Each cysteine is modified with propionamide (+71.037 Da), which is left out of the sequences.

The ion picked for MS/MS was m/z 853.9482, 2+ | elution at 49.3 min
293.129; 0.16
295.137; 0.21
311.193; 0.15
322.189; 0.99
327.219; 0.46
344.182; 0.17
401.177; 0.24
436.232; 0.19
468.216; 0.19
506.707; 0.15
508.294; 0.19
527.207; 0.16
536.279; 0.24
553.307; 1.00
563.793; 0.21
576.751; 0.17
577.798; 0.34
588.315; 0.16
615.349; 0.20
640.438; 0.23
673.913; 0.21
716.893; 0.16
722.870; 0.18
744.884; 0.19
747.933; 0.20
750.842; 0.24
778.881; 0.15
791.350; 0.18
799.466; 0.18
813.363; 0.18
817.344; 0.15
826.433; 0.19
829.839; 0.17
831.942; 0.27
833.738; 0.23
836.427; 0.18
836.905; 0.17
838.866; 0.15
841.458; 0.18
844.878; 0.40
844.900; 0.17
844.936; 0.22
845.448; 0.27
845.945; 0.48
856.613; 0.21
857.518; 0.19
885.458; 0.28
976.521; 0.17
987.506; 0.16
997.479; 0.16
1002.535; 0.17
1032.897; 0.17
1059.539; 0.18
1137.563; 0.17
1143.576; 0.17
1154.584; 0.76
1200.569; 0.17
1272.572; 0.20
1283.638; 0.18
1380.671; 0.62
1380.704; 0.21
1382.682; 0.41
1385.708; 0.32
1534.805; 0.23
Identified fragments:
| m/z | ion |
|---|---|
| 322.189 | y2 |
| 327.219 | b3 |
| 344.182 | TLE internal |
| 536.279 | b5-NH3 |
| 553.307 | b5 |
| 577.798 | y10²⁺ |
| 844.936 | p-H2O²⁺ |
| 845.448 | p-NH3²⁺ |
| 845.945 | p-NH3²⁺ 13C |
| 885.458 | y7 |
| 1137.563 | y10-NH3 |
| 1143.576 | b11 |
| 1154.584 | y10 |
| 1283.638 | y11 |
| 1380.671 | y12 |
| 1385.708 | b13 |
Top hit: VARPEPATGYTLEFR
Est. probability: 80%

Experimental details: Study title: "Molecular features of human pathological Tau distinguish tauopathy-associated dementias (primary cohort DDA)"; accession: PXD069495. Sample organism: Homo sapiens. Conditions of this sample: material: cerebral cortex; clinical group: Alzheimer disease; extract: sarkosyl-insoluble fraction. Digestion: trypsin. Source instrument: timsTOF Pro.